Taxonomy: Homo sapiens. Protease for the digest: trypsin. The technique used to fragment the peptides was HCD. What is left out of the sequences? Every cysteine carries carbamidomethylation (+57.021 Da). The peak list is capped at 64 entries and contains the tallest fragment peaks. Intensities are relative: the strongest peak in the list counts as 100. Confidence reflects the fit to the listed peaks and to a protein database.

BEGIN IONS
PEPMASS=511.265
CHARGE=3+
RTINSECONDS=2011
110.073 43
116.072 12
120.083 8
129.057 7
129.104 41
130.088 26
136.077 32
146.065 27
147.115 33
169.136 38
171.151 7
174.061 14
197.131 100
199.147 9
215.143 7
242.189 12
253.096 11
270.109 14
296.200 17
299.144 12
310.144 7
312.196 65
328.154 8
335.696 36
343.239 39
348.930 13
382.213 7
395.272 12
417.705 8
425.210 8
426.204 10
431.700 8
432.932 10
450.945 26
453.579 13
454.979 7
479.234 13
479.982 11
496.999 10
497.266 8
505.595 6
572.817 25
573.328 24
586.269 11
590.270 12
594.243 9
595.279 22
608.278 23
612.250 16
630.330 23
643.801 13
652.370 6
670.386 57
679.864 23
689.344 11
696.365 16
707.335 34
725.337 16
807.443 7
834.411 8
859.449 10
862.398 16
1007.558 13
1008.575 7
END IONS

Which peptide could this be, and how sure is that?
#1 (+43.01)-MVNHSLHPTEPVK - 0.99

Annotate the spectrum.
y1 +K 147.115
y3 +PV 343.239
y5 +TE 573.328
y6 +P 670.386
y6^2 335.696
y7 +H 807.443
y9 +SL 1007.558
y10^2 +H 572.817
y10^3 382.213
b5 612.250
b6 +L 725.337
b7 +H 862.398
b7^2 431.700
b10^2 +PTE 595.279
b11^2 +P 643.801
y1-H2O 129.104
y1-NH3 130.088
y6-H2O 652.370
b5-H2O 594.243
b6-H2O 707.335
b10-H2O^2 586.269
a7 834.411
precursor-NH3^3 505.595
internal PTE-H2O 310.144
internal PTE 328.154
internal PTEP 425.210
Imm-H 110.073